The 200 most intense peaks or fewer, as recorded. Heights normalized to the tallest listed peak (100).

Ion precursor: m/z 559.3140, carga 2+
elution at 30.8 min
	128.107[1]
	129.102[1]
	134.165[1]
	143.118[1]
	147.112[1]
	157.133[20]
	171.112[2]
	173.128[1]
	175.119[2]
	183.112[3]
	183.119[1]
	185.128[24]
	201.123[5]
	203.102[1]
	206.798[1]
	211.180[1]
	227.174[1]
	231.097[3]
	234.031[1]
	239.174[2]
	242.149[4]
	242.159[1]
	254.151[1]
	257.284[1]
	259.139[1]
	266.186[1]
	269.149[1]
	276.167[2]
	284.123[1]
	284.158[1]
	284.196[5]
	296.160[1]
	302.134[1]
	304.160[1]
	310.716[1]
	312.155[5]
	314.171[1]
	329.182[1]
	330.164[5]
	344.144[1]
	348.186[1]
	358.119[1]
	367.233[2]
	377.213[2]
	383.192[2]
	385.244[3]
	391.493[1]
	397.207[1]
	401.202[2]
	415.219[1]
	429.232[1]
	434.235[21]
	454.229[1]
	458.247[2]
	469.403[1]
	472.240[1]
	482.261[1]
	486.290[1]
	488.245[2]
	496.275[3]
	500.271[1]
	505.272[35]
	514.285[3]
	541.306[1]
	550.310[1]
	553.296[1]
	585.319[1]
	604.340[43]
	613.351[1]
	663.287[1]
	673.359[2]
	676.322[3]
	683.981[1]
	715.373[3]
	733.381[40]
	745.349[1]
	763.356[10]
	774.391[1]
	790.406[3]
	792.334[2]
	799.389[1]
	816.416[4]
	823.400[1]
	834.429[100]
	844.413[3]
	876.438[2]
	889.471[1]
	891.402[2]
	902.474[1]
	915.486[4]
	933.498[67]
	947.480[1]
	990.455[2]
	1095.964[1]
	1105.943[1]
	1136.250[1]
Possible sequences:
* AIVTEVAGTTR	near certain
Chemical formula: C47H84N14O17
Monoisotopic mass: 1116.6139 Da
Mass error: -0.4 ppm
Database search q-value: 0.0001
Protein: tRNA modification GTPase MnmE (mnmE, Q931E1)
Residues: 247-257
Taxon: Staphylococcus aureus
Marked peaks: y8 = 834.429, y9 = 933.498, y6 = 604.340, y7 = 733.381, y5 = 505.272, b2 = 185.128, y4 = 434.235, a2 = 157.133, b3 = 284.196, int. VTE-H2O = 312.155, int. VT = 201.123, int. VTE = 330.164, y9-H2O = 915.486, y8-H2O = 816.416, int. TE = 231.097, b5-H2O = 496.275, y7-H2O = 715.373, b4 = 385.244, int. VT-H2O = 183.112, b5 = 514.285, int. TEVA = 401.202, b4-H2O = 367.233, y1 = 175.119, y3 = 377.213, int. VA = 171.112, y9-H2O++ = 458.247, y5-NH3 = 488.245, y2 = 276.167, int. TT = 203.102, int. VT-CO = 173.128, precursor-H2O++ = 550.310, int. VTEV = 429.232, int. VA-CO = 143.118, y2-NH3 = 259.139, a5 = 486.290, b6 = 613.351, int. VAGT = 329.182, b3-H2O = 266.186

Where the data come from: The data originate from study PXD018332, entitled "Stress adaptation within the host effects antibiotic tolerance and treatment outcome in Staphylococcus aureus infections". The biological source of the sample is Staphylococcus aureus. Recorded for this sample: extract: insoluble protein fraction, trypsin digest. Proteins were digested with trypsin. Spectrometer: Q Exactive.